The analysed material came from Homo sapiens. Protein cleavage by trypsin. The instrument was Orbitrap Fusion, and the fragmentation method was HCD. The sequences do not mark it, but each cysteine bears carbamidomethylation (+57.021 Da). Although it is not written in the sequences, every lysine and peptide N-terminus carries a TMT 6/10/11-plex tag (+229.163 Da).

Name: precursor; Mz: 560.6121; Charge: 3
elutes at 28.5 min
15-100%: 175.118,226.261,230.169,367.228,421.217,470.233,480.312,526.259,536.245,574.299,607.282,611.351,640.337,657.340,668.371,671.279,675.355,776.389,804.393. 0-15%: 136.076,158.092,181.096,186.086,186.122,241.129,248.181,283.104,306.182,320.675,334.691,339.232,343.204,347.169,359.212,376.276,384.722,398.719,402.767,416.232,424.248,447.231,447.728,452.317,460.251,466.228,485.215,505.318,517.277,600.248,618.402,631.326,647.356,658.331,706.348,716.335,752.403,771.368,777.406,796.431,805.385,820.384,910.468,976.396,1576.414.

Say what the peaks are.
136.076: immonium Y, 158.092: y1-NH3, 175.118: y1, 230.169: cleaved tag, 306.182: b3²⁺, 334.691: b4²⁺, 339.232: a1, 367.228: b1, 398.719: b5²⁺, 421.217: y3-CH4SO, 447.231: b6-NH3²⁺, 447.728: b6-NH3²⁺ 13C, 452.317: a2, 480.312: b2, 485.215: y3, 536.245: y4-CH4SO, 600.248: y4, 607.282: y5-CH4SO, 611.351: b3, 668.371: b4, 671.279: y5, 706.348: y6-CH4SO, 796.431: b5, 910.468: b6

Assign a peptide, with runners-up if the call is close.
HIMGQNVADYM[Oxidation]R [99%]

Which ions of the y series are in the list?
y1, y3, y4 and y5.

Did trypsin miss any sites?
None.